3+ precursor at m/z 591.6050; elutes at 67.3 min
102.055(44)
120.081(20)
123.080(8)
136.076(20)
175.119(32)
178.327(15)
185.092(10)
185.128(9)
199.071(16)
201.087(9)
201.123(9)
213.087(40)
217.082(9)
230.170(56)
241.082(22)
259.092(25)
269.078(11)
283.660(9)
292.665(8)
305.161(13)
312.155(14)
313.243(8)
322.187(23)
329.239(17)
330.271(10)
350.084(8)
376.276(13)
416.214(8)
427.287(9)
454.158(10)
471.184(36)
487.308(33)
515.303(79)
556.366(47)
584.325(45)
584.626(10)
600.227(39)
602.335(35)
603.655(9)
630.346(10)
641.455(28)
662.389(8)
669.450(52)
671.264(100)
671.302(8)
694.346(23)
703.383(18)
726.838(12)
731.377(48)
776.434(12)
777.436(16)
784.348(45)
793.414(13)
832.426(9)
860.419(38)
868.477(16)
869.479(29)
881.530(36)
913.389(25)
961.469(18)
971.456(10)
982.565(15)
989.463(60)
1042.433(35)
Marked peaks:
ion	m/z
y1	175.119
y2	322.187
y3	471.184
y4	600.227
y5	671.264
y6	784.348
y7	913.389
y8	1042.433
b2	515.303
b3	602.335
b4	731.377
b5	860.419
b6	989.463
y2-NH3	305.161
y3-NH3	454.158
b3-H2O	584.325
b3-H2O^2	292.665
b6-H2O	971.456
a2	487.308
a4	703.383
a5	832.426
a6	961.469
int. LA	185.128
int. SE-H2O	199.071
int. AE	201.087
int. SE	217.082
int. EE-H2O	241.082
int. EE	259.092
int. AEC(mmts)	350.084
immonium E	102.055
immonium F	120.081
intact tag	230.170
First choice: (tmt)-GK(succ)SEEELAEC(mmts)FR 0.90
Mods: a TMT 6/10/11-plex tag on the N-terminus, succinylation on K2 and methylthio (MMTS) blocking on C10; Elemental formula: C71[13C]4H118N17[15N]O27S2; Explained intensity: 64%; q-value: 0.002; Protein match: Troponin C, skeletal muscle (Tnnc2, P20801); Residues the ladder does not order: G1-K2

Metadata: Source organism: Mus musculus. Sample conditions: strain: C57BL/6J; material: quadriceps muscle; extract: TiO2 phosphopeptide enrichment (acetyl-lysine flow-through); sex: male; mixed groups: young, aged, aged + Corylin, pooled reference. Digest: trypsin. Instrument: Orbitrap Fusion Lumos.